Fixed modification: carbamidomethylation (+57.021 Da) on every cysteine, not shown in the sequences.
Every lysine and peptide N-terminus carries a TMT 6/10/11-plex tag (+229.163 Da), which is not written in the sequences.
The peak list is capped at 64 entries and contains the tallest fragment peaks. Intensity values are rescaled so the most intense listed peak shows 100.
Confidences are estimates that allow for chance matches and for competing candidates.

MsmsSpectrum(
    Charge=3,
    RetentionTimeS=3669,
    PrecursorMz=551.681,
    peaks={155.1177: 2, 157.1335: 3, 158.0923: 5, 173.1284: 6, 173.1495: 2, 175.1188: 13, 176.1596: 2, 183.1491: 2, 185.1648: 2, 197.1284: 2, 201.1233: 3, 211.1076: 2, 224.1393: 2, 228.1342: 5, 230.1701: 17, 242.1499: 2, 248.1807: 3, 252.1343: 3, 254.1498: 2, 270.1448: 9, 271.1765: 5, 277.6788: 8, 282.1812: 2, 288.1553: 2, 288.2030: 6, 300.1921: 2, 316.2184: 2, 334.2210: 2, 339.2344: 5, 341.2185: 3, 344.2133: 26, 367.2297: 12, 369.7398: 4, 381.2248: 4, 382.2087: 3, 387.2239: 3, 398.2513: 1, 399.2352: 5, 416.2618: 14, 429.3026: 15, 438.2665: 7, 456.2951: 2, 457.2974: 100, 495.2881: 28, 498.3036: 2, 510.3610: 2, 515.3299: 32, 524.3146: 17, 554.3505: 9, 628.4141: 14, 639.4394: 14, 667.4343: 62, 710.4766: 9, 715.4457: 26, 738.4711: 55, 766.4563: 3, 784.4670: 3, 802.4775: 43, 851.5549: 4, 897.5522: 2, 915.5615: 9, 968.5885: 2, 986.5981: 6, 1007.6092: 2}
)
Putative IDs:
1. NLPLALSSLVQLR - 0.99
Mods: only the fixed ones
Molecular formula: C72[13C]4H134N19[15N]O20
Cleavages seen: 12 of 12
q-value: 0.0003
Protein match: Alpha-1,3/1,6-mannosyltransferase ALG2 (Alg2, A6KJG8)
Species: Rattus norvegicus
Measured neutral mass: 1652.021 Da
Fragment ions: 175.1188 -> y1, 288.2030 -> y2, 416.2618 -> y3, 515.3299 -> y4, 628.4141 -> y5, 715.4457 -> y6, 802.4775 -> y7, 915.5615 -> y8, 986.5981 -> y9, 367.2297 -> y10(3+), 344.2133 -> b1, 457.2974 -> b2, 554.3505 -> b3, 667.4343 -> b4, 738.4711 -> b5, 851.5549 -> b6, 158.0923 -> y1-NH3, 271.1765 -> y2-NH3, 398.2513 -> y3-H2O, 399.2352 -> y3-NH3, 498.3036 -> y4-NH3, 784.4670 -> y7-H2O, 897.5522 -> y8-H2O, 968.5885 -> y9-H2O, 1007.6092 -> b8-H2O, 316.2184 -> a1, 429.3026 -> a2, 639.4394 -> a4, 710.4766 -> a5, 173.1284 -> internal LS-CO, 201.1233 -> internal LS, 228.1342 -> internal VQ, 242.1499 -> internal QL, 270.1448 -> internal LSS-H2O, 282.1812 -> internal PLA, 288.1553 -> internal LSS, 300.1921 -> internal SLV, 341.2185 -> internal LVQ, 387.2239 -> internal SSLV, 230.1701 -> intact tag

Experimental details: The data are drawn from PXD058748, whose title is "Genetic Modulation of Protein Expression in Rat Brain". Species of origin: Rattus norvegicus. Sample details: material: whole brain. The proteins underwent trypsin digestion. For these measurements the instrument was Orbitrap Fusion and fragmentation was done by HCD.